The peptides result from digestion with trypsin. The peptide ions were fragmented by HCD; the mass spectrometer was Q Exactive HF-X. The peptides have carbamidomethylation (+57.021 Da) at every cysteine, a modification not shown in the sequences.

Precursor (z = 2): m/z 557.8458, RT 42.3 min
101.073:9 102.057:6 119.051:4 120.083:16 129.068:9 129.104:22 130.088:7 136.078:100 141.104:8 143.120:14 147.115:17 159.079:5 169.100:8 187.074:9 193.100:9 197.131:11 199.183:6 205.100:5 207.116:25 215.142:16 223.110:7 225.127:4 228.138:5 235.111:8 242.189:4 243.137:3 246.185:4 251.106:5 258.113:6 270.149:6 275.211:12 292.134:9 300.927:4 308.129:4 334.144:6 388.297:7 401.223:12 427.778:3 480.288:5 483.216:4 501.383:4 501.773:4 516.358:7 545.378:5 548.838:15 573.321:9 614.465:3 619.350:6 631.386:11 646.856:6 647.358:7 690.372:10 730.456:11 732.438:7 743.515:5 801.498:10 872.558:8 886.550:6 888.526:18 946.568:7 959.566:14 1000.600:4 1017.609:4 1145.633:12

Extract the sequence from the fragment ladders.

The precursor appears at m/z 557.8458 with charge 2+; its neutral mass is 1113.677 Da.

In the y series, reading runs from the C-terminus and begins at water plus a proton (19.018):
y1 147.115: +128.097 = K
y2 275.211: +128.096 = K
y3 388.297: +113.086 = L/I
y4 501.383: +113.086 = L/I
y5 614.465: +113.082 = L/I
y6 743.515: +129.050 = E
y7 872.558: +129.043 = E
Step from the final y ion to the whole peptide (MH+): 242.13 = tentatively E + L/I, or K + N, order unknown

That gives <242.13>EELLLKK; these steps do not settle the rest. Any L could be I.

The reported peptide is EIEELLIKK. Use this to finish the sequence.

EI weighs 242.127, for the gap of 242.13.
Whole peptide: calculated 1113.665 Da, measured 1113.677.

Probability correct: 99%
Fragment ions: y1 (147.115), y2 (275.211), y3 (388.297), y4 (501.383), y5 (614.465), y6 (743.515), y7 (872.558), b2 (243.137), y1-H2O (129.104), y1-NH3 (130.088), y7-H2O 2+ (427.778), b2-H2O (225.127), b4-H2O (483.216), a1 (102.057), a2 (215.142), parent-H2O 2+ (548.838)